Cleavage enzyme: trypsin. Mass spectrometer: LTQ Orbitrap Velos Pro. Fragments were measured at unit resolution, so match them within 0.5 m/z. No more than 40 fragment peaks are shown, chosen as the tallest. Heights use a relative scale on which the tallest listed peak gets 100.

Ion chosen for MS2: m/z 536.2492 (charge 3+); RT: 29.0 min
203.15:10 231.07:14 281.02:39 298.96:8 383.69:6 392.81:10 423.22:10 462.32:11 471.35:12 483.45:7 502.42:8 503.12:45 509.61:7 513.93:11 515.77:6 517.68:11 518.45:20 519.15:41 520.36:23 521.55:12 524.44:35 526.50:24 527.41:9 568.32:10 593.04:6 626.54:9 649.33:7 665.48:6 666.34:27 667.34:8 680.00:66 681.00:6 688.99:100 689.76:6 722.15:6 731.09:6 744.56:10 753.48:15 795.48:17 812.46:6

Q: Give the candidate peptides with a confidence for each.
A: {"TEVHTPFEQDFEK": 0.99}

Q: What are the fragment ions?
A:
203.15 → a2
231.07 → b2
423.22 → y3
462.32 → b8-H2O^2+
471.35 → b8^2+
526.50 → b9-H2O^2+
568.32 → b5
593.04 → b10^2+
649.33 → y5-NH3
665.48 → b6
666.34 → y5
667.34 → y5 iso1
680.00 → y11-H2O^2+
688.99 → y11^2+
731.09 → b12^2+
744.56 → y12-H2O^2+
753.48 → y12^2+
795.48 → y6
812.46 → b7

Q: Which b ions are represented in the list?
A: b2, b5, b6, b7, b8, b10 and b12.

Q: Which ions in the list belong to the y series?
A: y3, y5, y6, y11 and y12.